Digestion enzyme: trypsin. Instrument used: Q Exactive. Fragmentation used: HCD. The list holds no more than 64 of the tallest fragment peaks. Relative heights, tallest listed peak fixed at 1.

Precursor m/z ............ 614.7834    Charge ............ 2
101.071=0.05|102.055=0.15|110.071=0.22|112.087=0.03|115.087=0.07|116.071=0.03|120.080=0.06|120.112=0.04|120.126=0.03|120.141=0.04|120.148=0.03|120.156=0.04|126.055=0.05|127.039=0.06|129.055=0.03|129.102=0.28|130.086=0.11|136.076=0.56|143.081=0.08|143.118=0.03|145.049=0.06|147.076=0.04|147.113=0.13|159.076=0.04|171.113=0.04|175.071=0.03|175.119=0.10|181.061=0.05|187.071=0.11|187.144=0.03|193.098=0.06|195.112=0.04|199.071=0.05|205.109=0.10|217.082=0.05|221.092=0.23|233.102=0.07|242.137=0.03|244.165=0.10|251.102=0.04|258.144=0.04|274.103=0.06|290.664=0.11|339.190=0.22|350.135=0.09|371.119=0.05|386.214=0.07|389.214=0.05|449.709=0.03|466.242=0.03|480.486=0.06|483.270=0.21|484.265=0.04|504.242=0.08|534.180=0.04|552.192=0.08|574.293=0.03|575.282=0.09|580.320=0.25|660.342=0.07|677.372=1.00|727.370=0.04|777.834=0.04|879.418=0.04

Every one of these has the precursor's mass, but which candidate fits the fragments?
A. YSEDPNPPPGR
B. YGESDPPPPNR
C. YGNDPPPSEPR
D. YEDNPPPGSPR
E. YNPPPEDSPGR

Answer B: YGESDPPPPNR. Match counts for b and y ions: 2 for A, 10 for B, 2 for C, 1 for D and 1 for E.

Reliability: 99%
Assigned peaks:
102.06 → Imm-E
112.09 → Imm-R-NH3
136.08 → Imm-Y
159.08 → internal GE-CO
175.12 → y1
187.07 → internal GE
193.10 → a2
195.11 → internal PP
199.07 → internal ES-H2O
217.08 → internal ES
221.09 → b2
274.10 → internal GES
290.66 → y5++
339.19 → y6++
350.14 → b3
386.21 → y3
466.24 → y4-NH3
483.27 → y4
534.18 → b5-H2O
552.19 → b5
580.32 → y5
660.34 → y6-NH3
677.37 → y6